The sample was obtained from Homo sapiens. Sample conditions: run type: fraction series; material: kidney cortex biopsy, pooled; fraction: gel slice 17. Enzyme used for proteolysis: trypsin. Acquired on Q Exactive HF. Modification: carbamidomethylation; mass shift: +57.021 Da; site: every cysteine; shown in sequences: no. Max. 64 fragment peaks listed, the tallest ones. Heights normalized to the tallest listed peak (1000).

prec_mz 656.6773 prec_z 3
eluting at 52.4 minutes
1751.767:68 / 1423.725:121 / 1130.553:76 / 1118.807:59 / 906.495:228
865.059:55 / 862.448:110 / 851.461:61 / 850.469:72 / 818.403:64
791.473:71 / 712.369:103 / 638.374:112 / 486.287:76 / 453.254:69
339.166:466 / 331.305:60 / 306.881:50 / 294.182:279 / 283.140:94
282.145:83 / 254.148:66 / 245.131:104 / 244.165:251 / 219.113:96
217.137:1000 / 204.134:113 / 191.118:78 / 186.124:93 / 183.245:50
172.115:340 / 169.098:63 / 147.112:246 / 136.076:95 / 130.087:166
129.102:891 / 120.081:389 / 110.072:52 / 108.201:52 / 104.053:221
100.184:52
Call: MIDGKPEYKN[+0.9840]GLDVLFK - probable
Modified residues: deamidation on N10 | Elemental formula: C90H142N20O27S | Monoisotopic mass: 1967.0074 Da | Precursor error: +1.4 ppm | Share of listed intensity explained: 62% | Backbone bonds with an ion: 7 of 16 | Protein: Mitochondrial 2-oxoglutarate/malate carrier protein (SLC25A11, Q02978) | Residues whose order the peaks leave open: M1-I2, D3-K5, P6-K9, G11-V14
Peak assignments: 147.112 = y1; 294.182 = y2; 204.134 = y3++; 791.473 = y7; 906.495 = y8; 1423.725 = y12; 712.369 = y12++; 862.448 = y15++; 245.131 = b2; 129.102 = y1-H2O; 130.087 = y1-NH3; 217.137 = a2; 186.124 = int(GK); 104.053 = imm. M; 120.081 = imm. F; 136.076 = imm. Y